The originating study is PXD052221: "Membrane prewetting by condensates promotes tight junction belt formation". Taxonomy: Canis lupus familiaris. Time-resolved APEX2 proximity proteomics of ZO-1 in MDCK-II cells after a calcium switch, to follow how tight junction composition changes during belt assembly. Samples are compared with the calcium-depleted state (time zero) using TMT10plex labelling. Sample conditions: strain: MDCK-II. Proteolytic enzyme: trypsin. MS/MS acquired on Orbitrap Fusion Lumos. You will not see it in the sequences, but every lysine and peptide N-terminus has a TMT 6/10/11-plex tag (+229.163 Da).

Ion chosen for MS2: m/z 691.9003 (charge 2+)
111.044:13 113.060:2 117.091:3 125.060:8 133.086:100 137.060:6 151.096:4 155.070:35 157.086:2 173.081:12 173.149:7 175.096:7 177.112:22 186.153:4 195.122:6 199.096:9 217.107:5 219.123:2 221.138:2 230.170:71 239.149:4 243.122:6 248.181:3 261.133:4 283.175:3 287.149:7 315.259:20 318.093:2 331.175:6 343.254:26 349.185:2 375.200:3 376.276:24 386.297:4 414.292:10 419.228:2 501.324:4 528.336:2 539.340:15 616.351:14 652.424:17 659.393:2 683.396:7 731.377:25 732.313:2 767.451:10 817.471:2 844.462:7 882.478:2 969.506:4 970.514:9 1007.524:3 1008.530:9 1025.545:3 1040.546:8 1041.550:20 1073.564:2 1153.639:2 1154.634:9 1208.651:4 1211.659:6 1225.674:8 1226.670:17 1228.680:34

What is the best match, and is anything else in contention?
LASDDLYK (near certain, 99%)

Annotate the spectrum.
y1 at 376.276; y2 at 539.340; y3 at 652.424; y4 at 767.451; y5 at 882.478; y6 at 969.506; y7 at 1040.546; b1 at 343.254; b2 at 414.292; b3 at 501.324; b4 at 616.351; b5 at 731.377; b6 at 844.462; b7 at 1007.524; a1 at 315.259; a2 at 386.297; internal SDD at 318.093; cleaved tag at 230.170

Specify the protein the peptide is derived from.
Ribosome production factor 2 homolog (RPF2, A0A8C0S0W1), residues 247 to 254; number of other genes with the same peptide: 1.